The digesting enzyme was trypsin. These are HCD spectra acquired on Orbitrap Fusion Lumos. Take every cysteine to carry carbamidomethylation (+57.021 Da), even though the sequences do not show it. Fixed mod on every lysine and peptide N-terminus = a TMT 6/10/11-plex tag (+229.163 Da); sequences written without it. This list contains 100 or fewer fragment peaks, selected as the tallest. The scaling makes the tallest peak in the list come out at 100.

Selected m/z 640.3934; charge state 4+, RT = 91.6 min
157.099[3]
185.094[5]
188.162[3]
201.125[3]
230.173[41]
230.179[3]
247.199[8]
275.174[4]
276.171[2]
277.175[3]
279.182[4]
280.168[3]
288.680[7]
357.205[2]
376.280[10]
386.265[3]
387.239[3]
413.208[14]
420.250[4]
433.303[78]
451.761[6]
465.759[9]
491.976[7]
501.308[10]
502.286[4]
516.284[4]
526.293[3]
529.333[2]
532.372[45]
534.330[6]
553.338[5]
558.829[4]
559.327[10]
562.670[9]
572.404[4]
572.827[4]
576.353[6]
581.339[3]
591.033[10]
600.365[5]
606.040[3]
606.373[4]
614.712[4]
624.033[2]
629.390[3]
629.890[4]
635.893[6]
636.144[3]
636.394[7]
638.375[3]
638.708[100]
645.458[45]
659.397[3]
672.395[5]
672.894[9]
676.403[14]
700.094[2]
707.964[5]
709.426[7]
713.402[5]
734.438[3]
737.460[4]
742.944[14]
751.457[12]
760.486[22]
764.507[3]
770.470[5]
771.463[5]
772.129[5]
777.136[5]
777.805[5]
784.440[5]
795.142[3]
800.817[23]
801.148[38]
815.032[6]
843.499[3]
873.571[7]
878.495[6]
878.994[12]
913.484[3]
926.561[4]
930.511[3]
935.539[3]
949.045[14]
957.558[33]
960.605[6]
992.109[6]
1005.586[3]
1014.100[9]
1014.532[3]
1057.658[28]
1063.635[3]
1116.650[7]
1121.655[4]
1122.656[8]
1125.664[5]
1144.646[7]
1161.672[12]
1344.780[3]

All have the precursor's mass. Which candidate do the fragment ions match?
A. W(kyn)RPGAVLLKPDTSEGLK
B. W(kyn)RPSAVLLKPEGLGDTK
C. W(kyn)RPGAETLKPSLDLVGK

C
b and y ions matched to peaks: 6 for A, 7 for B and 33 for C.

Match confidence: probable
Peaks accounted for: 157.10 int(VG), 185.09 int(PS), 201.13 int(SL), 230.17 tag ion, 280.17 b2-NH3²⁺, 288.68 b2²⁺, 357.21 b4-NH3²⁺, 376.28 y1, 413.21 int(PSLD), 420.25 b1, 433.30 y2, 465.76 b6²⁺, 501.31 b9³⁺, 516.28 b7²⁺, 526.29 int(PSLDL), 529.33 y8²⁺, 532.37 y3, 559.33 b2-NH3, 562.67 b11³⁺, 572.40 int(TLK), 572.83 b8²⁺, 576.35 b2, 600.37 b12³⁺, 629.39 y14³⁺, 635.89 precursor-H2O⁴⁺, 636.14 precursor-NH3⁴⁺, 636.39 precursor-NH3⁴⁺ isotope, 638.71 b13³⁺, 645.46 y4, 676.40 b14³⁺, 707.96 y9²⁺, 709.43 b15³⁺, 713.40 b4-NH3, 742.94 b9-NH3²⁺, 751.46 b9²⁺, 760.49 y5, 764.51 y10²⁺, 784.44 b5-NH3, 815.03 y11²⁺, 843.50 b11²⁺, 873.57 y6, 913.48 b6-NH3, 930.51 b6, 949.05 b13-NH3²⁺, 957.56 b13²⁺, 960.61 y7, 992.11 y15²⁺, 1005.59 b14-NH3²⁺, 1014.10 b14²⁺, 1014.53 b7-NH3, 1057.66 y8, 1063.64 b15²⁺, 1116.65 a8, 1144.65 b8